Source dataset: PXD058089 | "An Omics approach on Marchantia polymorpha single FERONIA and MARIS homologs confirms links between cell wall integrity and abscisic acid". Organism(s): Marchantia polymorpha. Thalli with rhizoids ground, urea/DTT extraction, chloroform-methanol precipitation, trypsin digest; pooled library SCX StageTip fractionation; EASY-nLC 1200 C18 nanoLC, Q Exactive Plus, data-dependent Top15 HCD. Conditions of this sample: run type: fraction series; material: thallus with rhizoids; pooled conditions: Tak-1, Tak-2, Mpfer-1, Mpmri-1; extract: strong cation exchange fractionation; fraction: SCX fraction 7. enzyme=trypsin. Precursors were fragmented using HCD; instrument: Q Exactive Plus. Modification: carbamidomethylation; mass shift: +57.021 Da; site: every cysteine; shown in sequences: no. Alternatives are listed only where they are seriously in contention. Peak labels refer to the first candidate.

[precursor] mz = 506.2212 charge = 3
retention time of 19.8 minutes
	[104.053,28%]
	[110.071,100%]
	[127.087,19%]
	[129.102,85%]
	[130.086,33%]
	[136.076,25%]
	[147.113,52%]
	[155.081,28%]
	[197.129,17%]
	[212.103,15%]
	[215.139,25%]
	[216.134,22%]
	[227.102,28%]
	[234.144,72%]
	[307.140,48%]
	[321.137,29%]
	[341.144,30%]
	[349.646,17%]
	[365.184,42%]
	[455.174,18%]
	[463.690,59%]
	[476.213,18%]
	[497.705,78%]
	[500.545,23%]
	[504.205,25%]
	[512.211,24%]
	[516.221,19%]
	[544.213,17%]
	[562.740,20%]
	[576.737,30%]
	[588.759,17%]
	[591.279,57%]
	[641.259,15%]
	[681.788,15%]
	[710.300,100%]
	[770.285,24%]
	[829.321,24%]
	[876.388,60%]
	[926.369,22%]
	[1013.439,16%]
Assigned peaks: 104.053 (immonium M), 110.071 (immonium H), 127.087 (a2), 129.102 (y1-18), 130.086 (y1-17), 136.076 (immonium Y), 147.113 (y1), 155.081 (b2), 212.103 (b3), 216.134 (y2-18), 227.102 (internal-PE), 234.144 (y2), 321.137 (b6^2), 341.144 (b4), 349.646 (b7^2), 365.184 (y3), 455.174 (b9-17^2), 463.690 (b9^2), 476.213 (y4-18), 500.545 (prec-17^3), 504.205 (b5), 512.211 (b10^2), 576.737 (b11^2), 588.759 (y10^2), 591.279 (y5), 641.259 (b6), 681.788 (y12^2), 710.300 (y13^2), 876.388 (y8), 926.369 (b9), 1013.439 (y9)
Rank 1: PGGEYHGNNPEMSK (99%)
Elemental formula: C63H93N19O23S
Monoisotopic mass: 1515.6412 Da
Precursor error: +0.3 ppm
Share of listed intensity explained: 81%
Backbone bonds with an ion: 12 of 13
Taxon: Marchantia polymorpha
Precursor neutral mass: 1515.642 Da
Residues whose order the peaks leave open: none